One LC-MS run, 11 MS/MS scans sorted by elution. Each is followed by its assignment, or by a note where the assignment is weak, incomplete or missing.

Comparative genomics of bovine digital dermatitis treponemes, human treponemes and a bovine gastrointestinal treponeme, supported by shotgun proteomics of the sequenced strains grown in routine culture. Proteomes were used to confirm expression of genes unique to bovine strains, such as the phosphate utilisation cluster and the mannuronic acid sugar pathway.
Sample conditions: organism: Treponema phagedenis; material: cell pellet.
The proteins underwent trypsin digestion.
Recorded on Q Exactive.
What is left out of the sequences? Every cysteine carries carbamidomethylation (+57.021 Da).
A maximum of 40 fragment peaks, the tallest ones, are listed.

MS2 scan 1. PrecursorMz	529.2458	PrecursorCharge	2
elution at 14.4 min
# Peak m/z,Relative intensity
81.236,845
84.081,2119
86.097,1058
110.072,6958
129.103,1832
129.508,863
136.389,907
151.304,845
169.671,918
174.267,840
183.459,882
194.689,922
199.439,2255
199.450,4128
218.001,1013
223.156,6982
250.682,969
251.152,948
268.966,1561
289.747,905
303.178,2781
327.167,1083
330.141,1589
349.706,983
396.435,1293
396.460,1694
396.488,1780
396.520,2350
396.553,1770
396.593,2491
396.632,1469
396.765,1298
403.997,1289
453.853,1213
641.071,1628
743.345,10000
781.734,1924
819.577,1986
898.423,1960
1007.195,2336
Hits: no reliable match

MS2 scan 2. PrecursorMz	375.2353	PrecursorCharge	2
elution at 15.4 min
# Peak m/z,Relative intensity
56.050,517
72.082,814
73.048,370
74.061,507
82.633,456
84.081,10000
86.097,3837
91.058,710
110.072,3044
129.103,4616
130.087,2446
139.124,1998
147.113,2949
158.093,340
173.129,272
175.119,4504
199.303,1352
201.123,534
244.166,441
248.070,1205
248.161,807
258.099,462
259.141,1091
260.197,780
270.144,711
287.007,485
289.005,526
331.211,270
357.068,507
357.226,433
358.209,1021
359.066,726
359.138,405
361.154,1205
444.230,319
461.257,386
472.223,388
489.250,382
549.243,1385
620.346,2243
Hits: unidentified

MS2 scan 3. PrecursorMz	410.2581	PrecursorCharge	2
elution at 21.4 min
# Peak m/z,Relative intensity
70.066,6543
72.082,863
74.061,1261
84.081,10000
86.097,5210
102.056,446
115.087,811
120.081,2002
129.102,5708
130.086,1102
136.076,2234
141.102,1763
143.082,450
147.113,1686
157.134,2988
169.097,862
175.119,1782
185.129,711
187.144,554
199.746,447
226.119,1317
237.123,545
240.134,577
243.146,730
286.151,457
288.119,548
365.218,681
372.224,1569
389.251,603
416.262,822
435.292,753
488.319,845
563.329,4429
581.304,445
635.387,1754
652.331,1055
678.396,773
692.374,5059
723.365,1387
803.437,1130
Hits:
1) ALFVNKK	0.80
Matched peaks: V immonium 72.082, K-NH3 immonium 84.081, L/I immonium 86.097, F immonium 120.081, y1-H2O 129.102, y1-NH3 130.086, y1 147.113, a2 157.134, b2 185.129, y3-NH3 372.224, y3 389.251, y4 488.319, y5 635.387

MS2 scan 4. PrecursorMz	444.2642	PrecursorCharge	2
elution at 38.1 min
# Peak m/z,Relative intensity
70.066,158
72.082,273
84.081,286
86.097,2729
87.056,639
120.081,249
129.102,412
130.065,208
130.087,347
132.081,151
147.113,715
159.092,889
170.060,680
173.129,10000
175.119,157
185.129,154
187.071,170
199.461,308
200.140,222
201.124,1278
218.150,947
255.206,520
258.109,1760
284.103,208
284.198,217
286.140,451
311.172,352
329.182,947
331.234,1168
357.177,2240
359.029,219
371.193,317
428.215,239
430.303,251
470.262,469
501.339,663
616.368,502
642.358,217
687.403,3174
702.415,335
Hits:
1) IADAGITVK	0.85
Matched peaks: V immonium 72.082, K-NH3 immonium 84.081, L/I immonium 86.097, y1-H2O 129.102, y1-NH3 130.087, y1 147.113, b2 185.129, b4 371.193, b5 428.215

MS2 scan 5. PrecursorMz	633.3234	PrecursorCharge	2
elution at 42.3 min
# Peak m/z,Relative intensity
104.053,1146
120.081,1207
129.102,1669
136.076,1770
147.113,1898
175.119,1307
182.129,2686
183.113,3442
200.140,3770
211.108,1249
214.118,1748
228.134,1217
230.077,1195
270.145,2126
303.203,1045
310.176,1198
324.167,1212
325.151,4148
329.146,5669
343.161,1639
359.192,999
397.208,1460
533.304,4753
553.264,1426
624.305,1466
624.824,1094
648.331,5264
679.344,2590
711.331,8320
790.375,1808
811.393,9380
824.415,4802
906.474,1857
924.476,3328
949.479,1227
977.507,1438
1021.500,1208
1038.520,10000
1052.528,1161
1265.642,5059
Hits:
1) VNDLISAGDAYK	0.99
Matched peaks: y1-H2O 129.102, Y immonium 136.076, y1 147.113, b2 214.118, y2 310.176, b3 329.146, internal-NDL 343.161, y5 553.264, y6 624.305, y7 711.331, y8 824.415, y10 1052.528, prec 1265.642

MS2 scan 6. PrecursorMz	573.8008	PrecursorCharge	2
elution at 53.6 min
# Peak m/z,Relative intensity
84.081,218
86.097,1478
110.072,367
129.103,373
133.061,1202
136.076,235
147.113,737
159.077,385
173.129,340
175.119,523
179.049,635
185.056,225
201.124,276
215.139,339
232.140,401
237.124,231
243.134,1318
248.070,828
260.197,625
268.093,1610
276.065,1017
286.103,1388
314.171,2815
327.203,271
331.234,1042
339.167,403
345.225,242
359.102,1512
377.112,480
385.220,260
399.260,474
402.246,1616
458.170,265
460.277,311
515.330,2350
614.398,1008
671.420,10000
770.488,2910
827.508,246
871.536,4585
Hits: unknown

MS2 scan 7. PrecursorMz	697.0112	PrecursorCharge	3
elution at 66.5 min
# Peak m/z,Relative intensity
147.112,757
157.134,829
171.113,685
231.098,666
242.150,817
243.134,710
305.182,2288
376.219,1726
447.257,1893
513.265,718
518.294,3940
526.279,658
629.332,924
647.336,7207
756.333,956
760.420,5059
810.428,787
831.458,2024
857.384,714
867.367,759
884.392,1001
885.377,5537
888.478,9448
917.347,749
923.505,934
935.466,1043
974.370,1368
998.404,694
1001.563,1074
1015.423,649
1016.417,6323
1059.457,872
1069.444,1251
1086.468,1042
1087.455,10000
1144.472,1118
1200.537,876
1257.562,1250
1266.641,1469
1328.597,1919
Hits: unassigned

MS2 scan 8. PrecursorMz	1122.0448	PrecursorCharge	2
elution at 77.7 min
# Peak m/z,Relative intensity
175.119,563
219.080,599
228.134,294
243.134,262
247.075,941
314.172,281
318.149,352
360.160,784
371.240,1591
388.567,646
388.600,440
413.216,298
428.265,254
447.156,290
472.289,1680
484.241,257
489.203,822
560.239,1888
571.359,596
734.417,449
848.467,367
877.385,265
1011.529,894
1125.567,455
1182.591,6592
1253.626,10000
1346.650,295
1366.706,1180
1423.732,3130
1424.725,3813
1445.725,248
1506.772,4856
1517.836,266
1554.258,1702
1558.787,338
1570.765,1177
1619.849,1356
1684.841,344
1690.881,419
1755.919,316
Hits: unknown

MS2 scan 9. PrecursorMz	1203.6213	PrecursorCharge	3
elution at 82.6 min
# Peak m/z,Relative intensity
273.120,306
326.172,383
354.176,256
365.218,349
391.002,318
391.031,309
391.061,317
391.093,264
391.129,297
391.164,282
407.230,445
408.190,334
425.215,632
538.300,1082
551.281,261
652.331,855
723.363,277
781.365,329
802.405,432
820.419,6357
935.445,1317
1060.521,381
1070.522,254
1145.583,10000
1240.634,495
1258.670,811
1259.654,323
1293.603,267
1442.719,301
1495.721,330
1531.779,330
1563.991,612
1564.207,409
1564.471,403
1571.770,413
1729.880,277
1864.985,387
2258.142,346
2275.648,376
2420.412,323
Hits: no reliable match

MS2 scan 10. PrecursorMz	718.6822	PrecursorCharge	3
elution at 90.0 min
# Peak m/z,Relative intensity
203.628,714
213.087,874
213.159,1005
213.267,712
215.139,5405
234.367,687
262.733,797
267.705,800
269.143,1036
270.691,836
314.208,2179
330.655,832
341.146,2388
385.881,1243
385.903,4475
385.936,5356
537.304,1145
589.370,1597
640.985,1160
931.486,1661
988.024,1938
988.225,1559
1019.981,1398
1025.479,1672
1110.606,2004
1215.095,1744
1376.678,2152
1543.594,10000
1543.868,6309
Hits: none found

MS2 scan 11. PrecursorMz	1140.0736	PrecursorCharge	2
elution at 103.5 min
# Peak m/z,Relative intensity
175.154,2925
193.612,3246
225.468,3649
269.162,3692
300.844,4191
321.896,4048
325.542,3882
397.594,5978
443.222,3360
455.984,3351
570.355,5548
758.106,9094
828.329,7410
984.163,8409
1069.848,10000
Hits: no peptide assigned